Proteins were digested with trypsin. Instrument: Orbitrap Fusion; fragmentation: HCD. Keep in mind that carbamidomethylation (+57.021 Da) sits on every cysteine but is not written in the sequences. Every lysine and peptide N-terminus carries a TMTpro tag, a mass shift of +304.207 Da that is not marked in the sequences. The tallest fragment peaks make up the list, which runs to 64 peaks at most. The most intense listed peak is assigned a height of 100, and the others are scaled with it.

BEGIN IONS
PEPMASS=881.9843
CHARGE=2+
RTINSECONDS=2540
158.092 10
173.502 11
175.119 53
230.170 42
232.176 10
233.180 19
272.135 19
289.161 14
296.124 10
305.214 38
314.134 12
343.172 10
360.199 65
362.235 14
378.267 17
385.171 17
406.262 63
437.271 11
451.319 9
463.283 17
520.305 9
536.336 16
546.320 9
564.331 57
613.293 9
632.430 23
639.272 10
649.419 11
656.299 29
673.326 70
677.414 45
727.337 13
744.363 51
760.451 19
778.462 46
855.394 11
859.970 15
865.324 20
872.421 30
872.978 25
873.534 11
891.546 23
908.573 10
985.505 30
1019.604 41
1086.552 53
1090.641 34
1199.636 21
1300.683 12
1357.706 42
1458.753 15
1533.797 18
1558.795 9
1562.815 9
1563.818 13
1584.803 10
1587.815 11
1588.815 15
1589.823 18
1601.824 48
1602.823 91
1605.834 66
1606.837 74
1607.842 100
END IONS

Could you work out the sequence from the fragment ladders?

The precursor m/z of 881.9843 at charge 2+ translates to a neutral mass of 1761.954 Da.

Reading the y ions from the C-terminus, with water plus a proton (19.018) as the start:
y1 175.119: +156.101 = R
y2 289.161: +114.042 = N
y3 360.199: +71.038 = A
y 673.326: +313.127 = a stretch that the mass alone does not identify
y 744.363: +71.037 = A
y 872.421: +128.058 = Q
y 985.505: +113.084 = L/I
y 1086.552: +101.047 = T
y 1199.636: +113.084 = L/I
y 1300.683: +101.047 = T
y 1357.706: +57.023 = G
Last y ion to MH+: 405.26 = T with the terminal +304.21

Reading from the N-terminal end, the b series starts at a proton (1.007):
b1 406.262: +405.255 = T with the terminal +304.21
b2 463.283: +57.021 = G
b3 564.331: +101.048 = T
b4 677.414: +113.083 = L/I
b5 778.462: +101.048 = T
b6 891.546: +113.084 = L/I
b7 1019.604: +128.058 = Q
b8 1090.641: +71.037 = A

Sequence with mass gaps: TGTLTLQA<gap 313.127>ANR. I and L are not distinguished.

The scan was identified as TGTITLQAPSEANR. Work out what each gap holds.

PSE weighs 313.127, for the gap of 313.127.
Peptide mass: 1761.955 Da (calculated).

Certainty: high
Assignments:
175.119 → y1
289.161 → y2
360.199 → y3
673.326 → y6
744.363 → y7
872.421 → y8
985.505 → y9
1086.552 → y10
1199.636 → y11
1300.683 → y12
1357.706 → y13
406.262 → b1
463.283 → b2
564.331 → b3
677.414 → b4
778.462 → b5
891.546 → b6
1019.604 → b7
1090.641 → b8
158.092 → y1-NH3
272.135 → y2-NH3
343.172 → y3-NH3
656.299 → y6-NH3
727.337 → y7-NH3
855.394 → y8-NH3
546.320 → b3-H2O
760.451 → b5-H2O
873.534 → b6-H2O
378.267 → a1
536.336 → a3
649.419 → a4
872.978 → precursor-H2O++
296.124 → internal-PSE-H2O
314.134 → internal-PSE
385.171 → internal-APSE
305.214 → whole tag